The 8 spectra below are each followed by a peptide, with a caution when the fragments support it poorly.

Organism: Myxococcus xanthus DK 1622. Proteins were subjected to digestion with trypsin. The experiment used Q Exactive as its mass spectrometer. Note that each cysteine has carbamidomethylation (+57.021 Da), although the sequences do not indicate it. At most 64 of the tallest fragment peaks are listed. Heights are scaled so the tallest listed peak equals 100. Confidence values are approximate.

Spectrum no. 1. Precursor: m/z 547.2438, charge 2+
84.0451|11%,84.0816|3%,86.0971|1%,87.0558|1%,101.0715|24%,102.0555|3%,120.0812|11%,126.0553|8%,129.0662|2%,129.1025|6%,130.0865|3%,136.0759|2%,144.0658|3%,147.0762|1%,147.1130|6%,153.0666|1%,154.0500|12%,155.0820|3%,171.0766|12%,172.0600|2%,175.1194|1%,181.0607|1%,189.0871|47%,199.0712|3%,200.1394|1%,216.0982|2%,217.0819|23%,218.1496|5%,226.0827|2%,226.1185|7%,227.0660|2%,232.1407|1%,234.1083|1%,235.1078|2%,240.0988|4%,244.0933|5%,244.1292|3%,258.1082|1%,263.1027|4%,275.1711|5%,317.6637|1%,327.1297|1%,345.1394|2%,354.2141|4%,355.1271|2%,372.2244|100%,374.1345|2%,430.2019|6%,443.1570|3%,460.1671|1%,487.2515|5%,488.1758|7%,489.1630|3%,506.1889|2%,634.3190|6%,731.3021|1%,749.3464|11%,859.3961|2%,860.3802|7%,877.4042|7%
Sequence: SEQDFDPGAK, confident
Modified residues: none | Chemical formula: C46H68N12O19 | Monoisotopic mass: 1092.4724 Da | Matched intensity: 83% | Neutral mass: 1092.473 Da
Annotation: 84.05 immonium E-H2O; 84.08 immonium K-NH3; 101.07 immonium Q; 102.06 immonium E; 120.08 immonium F; 129.07 internal-GA; 129.10 y(1)-H2O; 130.09 y(1)-NH3; 147.11 y(1); 155.08 internal-PG; 189.09 a(2); 199.07 b(2)-H2O; 200.14 y(2)-H2O; 216.10 internal-QD-CO; 217.08 b(2); 218.15 y(2); 226.12 internal-PGA; 235.11 internal-DF-CO; 240.10 internal-EQ-H2O; 244.09 internal-QD; 244.13 y(5)(2+); 258.11 internal-EQ; 263.10 internal-DF; 275.17 y(3); 317.66 y(6)(2+); 327.13 b(3)-H2O; 345.14 b(3); 354.21 y(4)-H2O; 372.22 y(4); 430.20 y(8)-H2O(2+); 460.17 b(4); 487.25 y(5); 506.19 internal-QDFD; 634.32 y(6); 749.35 y(7); 859.40 y(8)-H2O; 860.38 y(8)-NH3; 877.40 y(8)

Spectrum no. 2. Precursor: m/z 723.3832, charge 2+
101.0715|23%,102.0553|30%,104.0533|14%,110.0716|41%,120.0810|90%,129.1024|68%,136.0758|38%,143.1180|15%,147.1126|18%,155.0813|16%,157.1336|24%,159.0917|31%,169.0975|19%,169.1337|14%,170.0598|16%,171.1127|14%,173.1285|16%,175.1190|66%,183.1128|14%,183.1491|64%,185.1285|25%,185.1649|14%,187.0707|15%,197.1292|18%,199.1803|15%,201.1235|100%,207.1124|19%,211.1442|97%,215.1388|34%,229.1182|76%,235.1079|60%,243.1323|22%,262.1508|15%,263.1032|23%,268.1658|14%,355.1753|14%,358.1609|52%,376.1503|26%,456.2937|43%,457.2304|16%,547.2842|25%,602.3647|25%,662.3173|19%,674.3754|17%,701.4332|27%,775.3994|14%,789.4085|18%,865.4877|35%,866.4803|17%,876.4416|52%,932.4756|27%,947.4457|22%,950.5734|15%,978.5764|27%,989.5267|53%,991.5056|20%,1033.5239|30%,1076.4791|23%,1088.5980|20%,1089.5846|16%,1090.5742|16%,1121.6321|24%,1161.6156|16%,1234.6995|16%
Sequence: DLEVLSDVIAESR, fairly confident
Modified residues: none | Chemical formula: C61H104N16O24 | Monoisotopic mass: 1444.7409 Da | Matched intensity: 26% | Neutral mass: 1444.752 Da
Annotation: 102.06 immonium E; 175.12 y(1); 201.12 a(2); 229.12 b(2); 262.15 y(2); 358.16 b(3); 457.23 b(4); 789.41 y(7); 876.44 y(8); 989.53 y(9); 1088.60 y(10)

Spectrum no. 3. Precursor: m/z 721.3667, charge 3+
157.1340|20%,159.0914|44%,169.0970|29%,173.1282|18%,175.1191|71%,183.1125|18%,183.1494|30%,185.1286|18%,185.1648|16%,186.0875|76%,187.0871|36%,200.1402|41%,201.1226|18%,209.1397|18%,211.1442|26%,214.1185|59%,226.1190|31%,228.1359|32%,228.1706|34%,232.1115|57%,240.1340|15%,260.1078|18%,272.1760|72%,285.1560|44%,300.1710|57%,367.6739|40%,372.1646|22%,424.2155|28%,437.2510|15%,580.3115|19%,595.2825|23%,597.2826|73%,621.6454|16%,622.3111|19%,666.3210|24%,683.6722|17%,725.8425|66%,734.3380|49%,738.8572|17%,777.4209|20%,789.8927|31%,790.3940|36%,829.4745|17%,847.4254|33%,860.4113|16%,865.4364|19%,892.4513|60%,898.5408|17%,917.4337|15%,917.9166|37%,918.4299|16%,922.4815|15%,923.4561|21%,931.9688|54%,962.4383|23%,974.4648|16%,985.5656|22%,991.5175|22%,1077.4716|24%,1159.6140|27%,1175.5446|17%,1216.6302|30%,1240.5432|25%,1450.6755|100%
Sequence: LWGQVKPLYDDLHCYVR, confident
Modified residues: only the fixed ones | Chemical formula: C100H148N26O26S | Monoisotopic mass: 2161.0779 Da | Matched intensity: 58% | Neutral mass: 2161.078 Da
Annotation: 159.09 immonium W; 175.12 y(1); 183.15 internal-PL-CO; 186.09 internal-GQ; 200.14 internal-QV-CO; 211.14 internal-PL; 228.14 internal-QV; 228.17 internal-VK; 272.18 a(2); 285.16 internal-GQV; 300.17 b(2); 367.67 y(5)(2+); 372.16 internal-WGQ; 424.22 y(6)(2+); 437.25 y(3); 597.28 y(4); 621.65 y(15)(3+); 683.67 y(16)(3+); 725.84 y(11)(2+); 734.34 y(5); 789.89 y(12)(2+); 790.39 y(12)(2+)+i; 847.43 y(6); 923.46 y(15)-NH3(2+); 931.97 y(15)(2+); 1077.47 y(8); 1240.54 y(9); 1450.68 y(11)

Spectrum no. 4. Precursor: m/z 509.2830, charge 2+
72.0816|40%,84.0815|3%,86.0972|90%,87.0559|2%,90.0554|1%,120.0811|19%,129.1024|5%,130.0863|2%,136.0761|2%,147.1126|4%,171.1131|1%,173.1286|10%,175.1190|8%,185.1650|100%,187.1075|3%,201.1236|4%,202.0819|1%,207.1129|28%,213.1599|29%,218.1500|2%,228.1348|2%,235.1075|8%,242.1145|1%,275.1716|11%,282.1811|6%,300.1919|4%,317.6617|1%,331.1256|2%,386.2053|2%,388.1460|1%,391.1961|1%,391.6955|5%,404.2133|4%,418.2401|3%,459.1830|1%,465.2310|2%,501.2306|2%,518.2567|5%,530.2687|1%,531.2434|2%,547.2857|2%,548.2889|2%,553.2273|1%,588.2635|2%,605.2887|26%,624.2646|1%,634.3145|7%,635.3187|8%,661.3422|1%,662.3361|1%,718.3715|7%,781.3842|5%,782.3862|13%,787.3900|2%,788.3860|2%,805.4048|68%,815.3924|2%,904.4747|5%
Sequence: LVSISNEGAK, tentative; LVSLSNEGAK, tentative
Neutral mass: 1016.551 Da
Annotation (top candidate): 72.08 immonium V; 84.08 immonium K-NH3; 86.10 immonium L/I; 87.06 immonium N; 129.10 y(1)-H2O; 130.09 y(1)-NH3; 147.11 y(1); 185.17 a(2); 187.11 internal-VS; 201.12 y(2)-NH3; 202.08 internal-SN; 213.16 b(2); 218.15 y(2); 275.17 y(3); 282.18 b(3)-H2O; 300.19 b(3); 331.13 internal-SNE; 386.21 y(4)-H2O; 388.15 internal-SNEG; 404.21 y(4); 501.23 y(5)-NH3; 518.26 y(5); 588.26 y(6)-NH3; 605.29 y(6); 718.37 y(7); 787.39 y(8)-H2O; 788.39 y(8)-NH3; 805.40 y(8); 904.47 y(9)
Probably mixed in: SFFSEKDR, charge 2, m/z 508.25; its peaks: 175.12 y(1); 235.11 b(2); 418.24 y(3); 547.29 y(4); 634.31 y(5); 781.38 y(6)

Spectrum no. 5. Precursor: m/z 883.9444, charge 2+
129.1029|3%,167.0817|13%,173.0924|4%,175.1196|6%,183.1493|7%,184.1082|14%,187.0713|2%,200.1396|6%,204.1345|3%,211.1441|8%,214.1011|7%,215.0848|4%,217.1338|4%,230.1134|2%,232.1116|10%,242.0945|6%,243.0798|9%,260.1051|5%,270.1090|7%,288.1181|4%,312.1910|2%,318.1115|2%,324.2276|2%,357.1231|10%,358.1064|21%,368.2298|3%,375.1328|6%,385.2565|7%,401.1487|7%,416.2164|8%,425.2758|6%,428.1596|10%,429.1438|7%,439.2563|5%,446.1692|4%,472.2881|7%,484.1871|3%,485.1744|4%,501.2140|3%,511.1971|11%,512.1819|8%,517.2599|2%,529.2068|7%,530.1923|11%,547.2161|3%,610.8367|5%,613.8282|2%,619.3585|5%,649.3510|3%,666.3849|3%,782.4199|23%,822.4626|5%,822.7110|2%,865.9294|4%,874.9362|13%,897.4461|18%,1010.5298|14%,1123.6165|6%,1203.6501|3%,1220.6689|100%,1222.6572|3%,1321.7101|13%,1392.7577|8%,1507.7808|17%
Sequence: QMDATPLLDYFSPLR, confident
Modified residues: none | Chemical formula: C80H123N19O24S | Monoisotopic mass: 1765.8709 Da | Matched intensity: 77% | Neutral mass: 1765.874 Da
Annotation: 173.09 internal-AT; 175.12 y(1); 183.15 internal-PL-CO; 187.07 internal-DA; 211.14 internal-PL; 232.11 a(2); 242.09 b(2)-H2O; 243.08 b(2)-NH3; 260.11 b(2); 270.11 internal-DAT-H2O; 288.12 internal-DAT; 312.19 internal-TPL; 318.11 internal-MDA; 324.23 internal-PLL; 357.12 b(3)-H2O; 358.11 b(3)-NH3; 368.23 y(3)-NH3; 375.13 b(3); 385.26 y(3); 425.28 internal-TPLL; 428.16 b(4)-H2O; 429.14 b(4)-NH3; 439.26 internal-PLLD; 446.17 b(4); 472.29 y(4); 529.21 b(5)-H2O; 530.19 b(5)-NH3; 547.22 b(5); 610.84 y(10)(2+); 619.36 y(5); 782.42 y(6); 874.94 parent-H2O(2+); 897.45 y(7); 1010.53 y(8); 1123.62 y(9); 1203.65 y(10)-NH3; 1220.67 y(10); 1321.71 y(11); 1392.76 y(12); 1507.78 y(13)

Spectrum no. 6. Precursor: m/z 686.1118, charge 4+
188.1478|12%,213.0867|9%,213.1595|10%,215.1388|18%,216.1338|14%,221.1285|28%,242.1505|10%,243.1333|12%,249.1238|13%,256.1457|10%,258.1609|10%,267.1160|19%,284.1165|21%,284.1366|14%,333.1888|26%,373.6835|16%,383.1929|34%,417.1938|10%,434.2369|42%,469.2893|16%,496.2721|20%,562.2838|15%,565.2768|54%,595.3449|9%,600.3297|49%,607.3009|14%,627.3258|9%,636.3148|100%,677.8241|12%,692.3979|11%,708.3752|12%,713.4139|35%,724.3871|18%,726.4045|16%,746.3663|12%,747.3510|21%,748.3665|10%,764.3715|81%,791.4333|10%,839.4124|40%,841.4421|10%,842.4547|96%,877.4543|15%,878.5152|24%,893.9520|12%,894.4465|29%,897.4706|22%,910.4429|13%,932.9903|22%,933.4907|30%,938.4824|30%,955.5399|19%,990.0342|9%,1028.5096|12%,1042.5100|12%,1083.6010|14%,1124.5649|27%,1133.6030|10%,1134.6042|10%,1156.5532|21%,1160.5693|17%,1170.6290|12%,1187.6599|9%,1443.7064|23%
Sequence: RLQAMLELGASKPWPDALQAMTGTR, confident
Modified residues: none | Chemical formula: C119H197N35O35S2 | Monoisotopic mass: 2740.4153 Da | Matched intensity: 58% | Neutral mass: 2740.418 Da
Annotation: 213.09 internal-PD; 215.14 internal-LE-CO; 216.13 internal-SK; 242.15 internal-LQ; 243.13 internal-LE; 333.19 y(3); 373.68 y(7)-H2O(2+); 434.24 y(4); 469.29 b(4); 565.28 y(5); 600.33 b(5); 636.31 y(6); 713.41 b(6); 746.37 y(7)-H2O; 747.35 y(7)-NH3; 764.37 y(7); 791.43 b(14)(2+); 842.45 b(7); 877.45 y(8); 893.95 y(17)(2+); 897.47 b(16)(2+); 932.99 b(17)(2+); 933.49 b(17)(2+)+i; 955.54 b(8); 1083.60 b(10); 1160.57 y(11); 1170.63 b(11); 1443.71 y(13)
Probably mixed in: FTWVDTDFLTK, charge 2, m/z 686.84; its peaks: 249.12 b(2); 724.39 y(6); 839.41 y(7); 938.48 y(8); 1124.56 y(9)

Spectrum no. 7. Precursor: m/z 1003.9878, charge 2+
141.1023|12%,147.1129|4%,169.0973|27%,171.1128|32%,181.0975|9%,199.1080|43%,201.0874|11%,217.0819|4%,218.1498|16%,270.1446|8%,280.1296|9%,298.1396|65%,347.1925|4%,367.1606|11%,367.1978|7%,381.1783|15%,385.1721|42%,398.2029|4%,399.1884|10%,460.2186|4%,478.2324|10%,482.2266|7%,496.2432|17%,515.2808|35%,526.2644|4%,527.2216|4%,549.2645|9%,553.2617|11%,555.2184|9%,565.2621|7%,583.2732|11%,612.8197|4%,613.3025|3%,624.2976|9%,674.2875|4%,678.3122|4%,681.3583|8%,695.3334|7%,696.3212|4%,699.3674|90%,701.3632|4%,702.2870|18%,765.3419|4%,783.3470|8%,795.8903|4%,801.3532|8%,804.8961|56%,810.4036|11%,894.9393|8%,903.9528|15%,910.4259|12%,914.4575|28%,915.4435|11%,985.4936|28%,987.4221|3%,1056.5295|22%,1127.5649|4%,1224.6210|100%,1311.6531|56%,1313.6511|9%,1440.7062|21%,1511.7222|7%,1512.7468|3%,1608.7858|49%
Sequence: EAPTPAESPAAASQPSPAEAK, confident
Modified residues: none | Chemical formula: C85H135N23O33 | Monoisotopic mass: 2005.9593 Da | Matched intensity: 88% | Neutral mass: 2005.961 Da
Annotation: 141.10 internal-AP-CO; 147.11 y(1); 169.10 internal-AP; 171.11 internal-PT-CO; 181.10 internal-PT-H2O; 199.11 internal-PT; 201.09 b(2); 217.08 internal-ES; 218.15 y(2); 270.14 a(3); 280.13 b(3)-H2O; 298.14 b(3); 347.19 y(3); 367.20 internal-APTP; 381.18 b(4)-H2O; 385.17 internal-PAES; 398.20 internal-PAAAS; 399.19 b(4); 478.23 b(5)-H2O; 482.23 internal-PAESP; 496.24 b(5); 515.28 y(5); 526.26 internal-PAAASQ; 549.26 b(6)-H2O; 553.26 internal-PAESPA; 583.27 internal-PTPAES; 612.82 y(13)(2+); 678.31 b(7)-H2O; 681.36 y(7)-H2O; 696.32 b(7); 699.37 y(7); 765.34 b(8)-H2O; 783.35 b(8); 795.89 y(17)-H2O(2+); 804.90 y(17)(2+); 810.40 y(8)-NH3; 894.94 y(19)-H2O(2+); 903.95 y(19)(2+); 914.46 y(9); 985.49 y(10); 1056.53 y(11); 1127.56 y(12); 1224.62 y(13); 1311.65 y(14); 1440.71 y(15); 1511.72 y(16); 1608.79 y(17)

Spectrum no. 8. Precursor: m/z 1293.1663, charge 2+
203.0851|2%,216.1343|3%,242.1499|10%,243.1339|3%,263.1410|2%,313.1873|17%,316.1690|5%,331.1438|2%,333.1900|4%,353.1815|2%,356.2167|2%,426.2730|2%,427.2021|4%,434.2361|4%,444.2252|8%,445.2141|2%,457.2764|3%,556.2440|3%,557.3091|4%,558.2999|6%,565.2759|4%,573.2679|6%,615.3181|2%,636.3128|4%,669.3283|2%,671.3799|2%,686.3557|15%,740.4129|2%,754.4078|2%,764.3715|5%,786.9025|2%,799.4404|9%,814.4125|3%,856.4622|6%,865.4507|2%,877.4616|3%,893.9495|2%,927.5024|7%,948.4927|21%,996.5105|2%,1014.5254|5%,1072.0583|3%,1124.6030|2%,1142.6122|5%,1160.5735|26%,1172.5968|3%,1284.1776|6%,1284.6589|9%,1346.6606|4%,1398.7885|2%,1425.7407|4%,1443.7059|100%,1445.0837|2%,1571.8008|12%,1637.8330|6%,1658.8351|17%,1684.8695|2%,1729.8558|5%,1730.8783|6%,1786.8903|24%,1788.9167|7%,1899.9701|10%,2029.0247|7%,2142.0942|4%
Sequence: LQAMLELGASKPWPDALQAMTGTR, confident
Modified residues: none | Chemical formula: C113H185N31O34S2 | Monoisotopic mass: 2584.3142 Da | Matched intensity: 88% | Neutral mass: 2584.318 Da
Annotation: 203.09 internal-AM; 216.13 internal-SK; 242.15 b(2); 243.13 internal-LE; 313.19 b(3); 316.17 internal-AML; 331.14 internal-QAM; 333.19 y(3); 356.22 internal-LEL; 427.20 b(4)-NH3; 434.24 y(4); 444.23 b(4); 445.21 internal-AMLE; 557.31 b(5); 565.28 y(5); 636.31 y(6); 669.33 b(6)-NH3; 686.36 b(6); 764.37 y(7); 799.44 b(7); 856.46 b(8); 865.45 y(16)(2+); 877.46 y(8); 893.95 y(17)(2+); 927.50 b(9); 948.49 y(9); 996.51 b(10)-H2O; 1014.53 b(10); 1124.60 b(11)-H2O; 1142.61 b(11); 1160.57 y(11); 1172.60 y(22)(2+); 1284.18 parent-H2O(2+); 1284.66 parent-NH3(2+); 1346.66 y(12); 1425.74 b(13); 1443.71 y(13); 1571.80 y(14); 1637.83 b(15); 1658.84 y(15); 1729.86 y(16); 1786.89 y(17); 1899.97 y(18); 2029.02 y(19); 2142.09 y(20)